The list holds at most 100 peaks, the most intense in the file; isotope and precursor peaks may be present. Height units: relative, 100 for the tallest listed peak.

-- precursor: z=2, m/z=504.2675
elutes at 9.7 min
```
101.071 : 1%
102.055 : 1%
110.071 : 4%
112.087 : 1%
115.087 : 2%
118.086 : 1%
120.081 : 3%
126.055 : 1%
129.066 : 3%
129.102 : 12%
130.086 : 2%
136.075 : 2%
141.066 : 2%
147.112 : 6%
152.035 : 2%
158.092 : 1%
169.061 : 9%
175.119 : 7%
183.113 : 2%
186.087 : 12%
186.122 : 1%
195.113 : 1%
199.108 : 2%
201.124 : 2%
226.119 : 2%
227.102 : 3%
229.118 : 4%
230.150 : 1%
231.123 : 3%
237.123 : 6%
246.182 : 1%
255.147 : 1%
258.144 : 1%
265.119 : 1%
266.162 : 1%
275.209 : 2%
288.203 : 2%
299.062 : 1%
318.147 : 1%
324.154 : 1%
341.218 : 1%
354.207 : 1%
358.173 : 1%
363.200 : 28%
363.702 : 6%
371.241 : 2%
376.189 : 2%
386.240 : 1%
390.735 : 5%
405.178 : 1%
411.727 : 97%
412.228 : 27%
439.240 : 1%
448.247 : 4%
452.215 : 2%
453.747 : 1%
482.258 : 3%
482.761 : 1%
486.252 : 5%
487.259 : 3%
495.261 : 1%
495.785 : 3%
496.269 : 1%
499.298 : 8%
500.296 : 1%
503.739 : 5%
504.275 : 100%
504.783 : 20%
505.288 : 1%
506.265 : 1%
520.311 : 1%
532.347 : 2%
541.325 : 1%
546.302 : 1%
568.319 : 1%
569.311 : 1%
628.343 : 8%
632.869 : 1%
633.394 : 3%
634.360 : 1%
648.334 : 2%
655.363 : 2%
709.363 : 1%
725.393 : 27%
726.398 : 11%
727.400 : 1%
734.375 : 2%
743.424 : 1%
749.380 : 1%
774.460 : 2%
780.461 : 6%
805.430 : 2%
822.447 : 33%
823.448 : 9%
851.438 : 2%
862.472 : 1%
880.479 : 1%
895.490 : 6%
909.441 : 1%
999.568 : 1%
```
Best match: GQPPEGAPVR [0.99]
Theoretical neutral mass: 1006.5196 Da; Precursor error: +0.8 ppm; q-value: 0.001; Taxon: Akkermansia muciniphila; Stretches of unproven order: G1-Q2, G6-A7, P8-V9
What each peak is: [(411.727, "y8²⁺"), (822.447, "y8"), (363.200, "y7²⁺"), (725.393, "y7"), (412.228, "y8²⁺ 13C"), (186.087, "b2"), (726.398, "y7 13C"), (823.448, "y8 13C"), (169.061, "b2-NH3"), (499.298, "y5"), (628.343, "y6"), (175.119, "y1"), (363.702, "y7²⁺ 13C"), (129.066, "int. GA"), (227.102, "int. PE"), (371.241, "y3"), (199.108, "int. PE-CO"), (226.119, "int. QP"), (452.215, "int. QPPE"), (102.055, "E immonium"), (495.261, "precursor-H2O²⁺"), (112.087, "R-NH3 immonium"), (195.113, "int. PP"), (727.400, "y7 13C2"), (158.092, "a2"), (324.154, "int. PPE"), (101.071, "Q immonium"), (255.147, "a3")]

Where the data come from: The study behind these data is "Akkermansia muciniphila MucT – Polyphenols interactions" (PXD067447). The analysed material came from Akkermansia muciniphila ATCC BAA-835. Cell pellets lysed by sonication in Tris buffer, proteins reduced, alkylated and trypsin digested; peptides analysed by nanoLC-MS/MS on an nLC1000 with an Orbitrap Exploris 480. Sample conditions: strain: MucT (ATCC BAA-835); material: cells; medium: basal medium; treatment: vehicle control; time: 21 h. Proteins were cut into peptides with trypsin. MS2 spectra: HCD, acquired on Orbitrap Exploris 480.